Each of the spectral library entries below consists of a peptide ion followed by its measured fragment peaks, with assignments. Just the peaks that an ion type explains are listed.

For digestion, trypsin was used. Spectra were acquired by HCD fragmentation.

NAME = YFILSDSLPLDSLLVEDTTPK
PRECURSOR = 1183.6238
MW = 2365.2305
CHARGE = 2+
|| m/e || height [%] || annotation ||
|| 244.17 || 17 || y2 ||
|| 283.14 || 43 || a2 ||
|| 311.14 || 100 || b2 ||
|| 424.22 || 33 || b3 ||
|| 561.28 || 11 || y5 ||
|| 690.33 || 18 || y6 ||
|| 789.41 || 11 || y7 ||
|| 1427.77 || 86 || y13 ||
|| 1540.84 || 16 || y14 ||
|| 1742.91 || 18 || y16 ||
|| 1743.90 || 25 || y16 iso1 ||
|| 1829.94 || 33 || y17 ||
$$$$
Match confidence: very high

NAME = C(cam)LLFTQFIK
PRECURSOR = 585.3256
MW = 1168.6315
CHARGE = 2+
|| m/e || height [%] || annotation ||
|| 129.10 || 44 || y1-H2O ||
|| 130.09 || 32 || y1-NH3 ||
|| 133.04 || 14 || a1 ||
|| 147.11 || 73 || y1 ||
|| 246.13 || 100 || a2 ||
|| 260.20 || 21 || y2 ||
|| 274.12 || 29 || b2 ||
|| 387.21 || 10 || b3 ||
|| 407.27 || 12 || y3 ||
|| 636.37 || 17 || y5 ||
|| 783.44 || 23 || y6 ||
|| 896.52 || 23 || y7 ||
$$$$
Match confidence: very high

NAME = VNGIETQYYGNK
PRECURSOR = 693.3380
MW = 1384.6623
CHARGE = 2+
|| m/e || height [%] || annotation ||
|| 147.11 || 29 || y1 ||
|| 172.07 || 17 || NG internal ||
|| 214.12 || 47 || b2 ||
|| 261.16 || 20 || y2 ||
|| 271.14 || 71 || b3 ||
|| 285.16 || 21 || NGI internal ||
|| 318.18 || 40 || y3 ||
|| 481.24 || 48 || y4 ||
|| 644.31 || 37 || y5 ||
|| 772.35 || 13 || y6 ||
|| 873.41 || 51 || y7 ||
|| 984.44 || 12 || y8-H2O ||
|| 1002.46 || 100 || y8 ||
|| 1172.57 || 34 || y10 ||
$$$$
Match confidence: very high